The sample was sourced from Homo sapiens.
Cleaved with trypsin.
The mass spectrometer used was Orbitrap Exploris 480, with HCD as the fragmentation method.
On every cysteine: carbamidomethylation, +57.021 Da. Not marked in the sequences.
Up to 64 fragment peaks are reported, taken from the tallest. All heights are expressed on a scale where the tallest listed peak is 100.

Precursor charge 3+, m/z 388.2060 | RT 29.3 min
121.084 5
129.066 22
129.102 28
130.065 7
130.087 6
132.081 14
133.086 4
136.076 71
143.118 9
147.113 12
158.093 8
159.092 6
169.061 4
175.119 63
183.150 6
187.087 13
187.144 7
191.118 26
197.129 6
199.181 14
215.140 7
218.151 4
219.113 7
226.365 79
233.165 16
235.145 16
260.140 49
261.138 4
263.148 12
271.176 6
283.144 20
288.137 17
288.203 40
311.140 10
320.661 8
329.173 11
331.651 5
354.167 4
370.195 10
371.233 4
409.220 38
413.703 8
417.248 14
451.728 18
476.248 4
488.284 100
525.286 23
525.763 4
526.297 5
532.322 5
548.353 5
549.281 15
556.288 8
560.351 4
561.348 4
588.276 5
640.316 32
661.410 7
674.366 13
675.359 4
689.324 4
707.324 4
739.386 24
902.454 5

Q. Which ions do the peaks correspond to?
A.
- 175.119: y1
- 525.286: y4
- 263.148: y4++
- 640.316: y5
- 320.661: y5++
- 739.386: y6
- 370.195: y6++
- 902.454: y7
- 451.728: y7++
- 158.093: y1-NH3
- 233.165: a2
- 136.076: immonium Y

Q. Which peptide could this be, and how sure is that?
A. IFYVDHVNR
Reliability: 99%

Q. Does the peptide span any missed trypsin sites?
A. No.